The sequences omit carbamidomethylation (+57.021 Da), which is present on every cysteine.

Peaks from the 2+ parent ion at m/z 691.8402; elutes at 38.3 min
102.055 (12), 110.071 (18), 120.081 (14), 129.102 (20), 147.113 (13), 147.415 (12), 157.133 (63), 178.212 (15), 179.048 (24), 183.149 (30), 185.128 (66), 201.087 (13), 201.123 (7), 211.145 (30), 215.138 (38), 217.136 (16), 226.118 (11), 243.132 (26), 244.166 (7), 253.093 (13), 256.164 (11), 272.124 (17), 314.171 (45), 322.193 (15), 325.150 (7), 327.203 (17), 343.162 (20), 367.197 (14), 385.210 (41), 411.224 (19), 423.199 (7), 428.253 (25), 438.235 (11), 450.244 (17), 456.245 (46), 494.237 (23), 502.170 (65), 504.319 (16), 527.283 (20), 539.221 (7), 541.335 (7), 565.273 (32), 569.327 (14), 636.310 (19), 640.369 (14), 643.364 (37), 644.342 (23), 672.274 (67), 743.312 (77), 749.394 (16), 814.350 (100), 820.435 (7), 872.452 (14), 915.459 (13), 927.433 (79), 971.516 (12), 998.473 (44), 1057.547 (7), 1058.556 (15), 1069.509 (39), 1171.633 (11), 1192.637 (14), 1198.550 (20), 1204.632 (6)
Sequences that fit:
* ALEAALAAGLHDAC (confidence 99%)
Formula: C58H95N17O20S; Monoisotopic mass: 1381.6660 Da; Precursor mass error: -0.1 ppm; Cleavages seen: 9 of 13; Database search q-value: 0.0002; Neutral mass: 1381.666 Da; Peptide ends: one end was not made by the enzyme; Residues the ladder does not order: A1-L2, G9-L10, H11-A13
Fragment matches:
102.055 12 Imm-E
110.071 18 Imm-H
120.081 14 unassigned
129.102 20 unassigned
147.113 13 unassigned
147.415 12 unassigned
157.133 63 a2
178.212 15 unassigned
179.048 24 y1
183.149 30 unassigned
185.128 66 b2
201.087 13 EA internal
201.123 7 unassigned
211.145 30 unassigned
215.138 38 LE-CO internal
217.136 16 unassigned
226.118 11 unassigned
243.132 26 LE internal
244.166 7 unassigned
253.093 13 HD internal
256.164 11 AAL internal
272.124 17 EAA internal
314.171 45 b3
322.193 15 unassigned
325.150 7 unassigned
327.203 17 AALA internal
343.162 20 unassigned
367.197 14 b4-H2O
385.210 41 b4
411.224 19 unassigned
423.199 7 GLHD internal
428.253 25 a5
438.235 11 b5-H2O
450.244 17 unassigned
456.245 46 b5
494.237 23 unassigned
502.170 65 y4
504.319 16 unassigned
527.283 20 unassigned
539.221 7 unassigned
541.335 7 a6
565.273 32 unassigned
569.327 14 b6
636.310 19 unassigned
640.369 14 b7
643.364 37 unassigned
644.342 23 unassigned
672.274 67 y6
743.312 77 y7
749.394 16 unassigned
814.350 100 y8
820.435 7 unassigned
872.452 14 unassigned
915.459 13 unassigned
927.433 79 y9
971.516 12 unassigned
998.473 44 y10
1057.547 7 unassigned
1058.556 15 unassigned
1069.509 39 y11
1171.633 11 unassigned
1192.637 14 unassigned
1198.550 20 y12
1204.632 6 b13

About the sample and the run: Experimental condition: run type: standard; material: synthetic tryptic peptide pool. For these measurements the instrument was Orbitrap Fusion ETD and fragmentation was done by HCD. Source: synthetic peptides.